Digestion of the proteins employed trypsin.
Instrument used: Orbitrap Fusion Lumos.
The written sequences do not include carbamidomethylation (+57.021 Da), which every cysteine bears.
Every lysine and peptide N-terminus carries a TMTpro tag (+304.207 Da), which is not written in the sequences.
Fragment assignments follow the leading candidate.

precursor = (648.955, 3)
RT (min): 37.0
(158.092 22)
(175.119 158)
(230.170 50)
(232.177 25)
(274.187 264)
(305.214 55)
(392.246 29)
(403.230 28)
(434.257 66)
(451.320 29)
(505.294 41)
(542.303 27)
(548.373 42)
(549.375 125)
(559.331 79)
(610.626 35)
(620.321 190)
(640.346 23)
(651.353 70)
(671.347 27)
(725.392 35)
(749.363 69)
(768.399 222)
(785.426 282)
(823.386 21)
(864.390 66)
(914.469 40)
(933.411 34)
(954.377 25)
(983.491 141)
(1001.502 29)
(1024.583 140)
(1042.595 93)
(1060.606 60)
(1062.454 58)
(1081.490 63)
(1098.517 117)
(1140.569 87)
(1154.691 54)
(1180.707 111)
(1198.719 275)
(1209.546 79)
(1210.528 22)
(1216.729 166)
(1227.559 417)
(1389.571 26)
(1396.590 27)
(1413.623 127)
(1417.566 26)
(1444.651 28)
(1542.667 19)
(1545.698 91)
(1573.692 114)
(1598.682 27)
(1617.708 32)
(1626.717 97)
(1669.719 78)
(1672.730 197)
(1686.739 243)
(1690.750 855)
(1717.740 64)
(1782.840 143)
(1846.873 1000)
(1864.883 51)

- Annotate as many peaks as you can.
  175.119: y1
274.187: y2
403.230: y3
559.331: y4
785.426: y6
914.469: y7
434.257: b1
505.294: b2
620.321: b3
749.363: b4
864.390: b5
158.092: y1-NH3
542.303: y4-NH3
671.347: y5-NH3
768.399: y6-NH3
983.491: y8-H3PO4
1098.517: y9-H3PO4
1227.559: y10-H3PO4
1413.623: y12-H3PO4
933.411: b6-H3PO4
1062.454: b7-H3PO4
1444.651: b10-H3PO4
1573.692: b11-H3PO4
305.214: cleaved tag

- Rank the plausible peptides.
  1. EADEDS(+79.97)EPEREVR (99%)

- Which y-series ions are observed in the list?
  y1, y2, y3, y4, y6 and y7.

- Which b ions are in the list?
  b1, b2, b3, b4 and b5.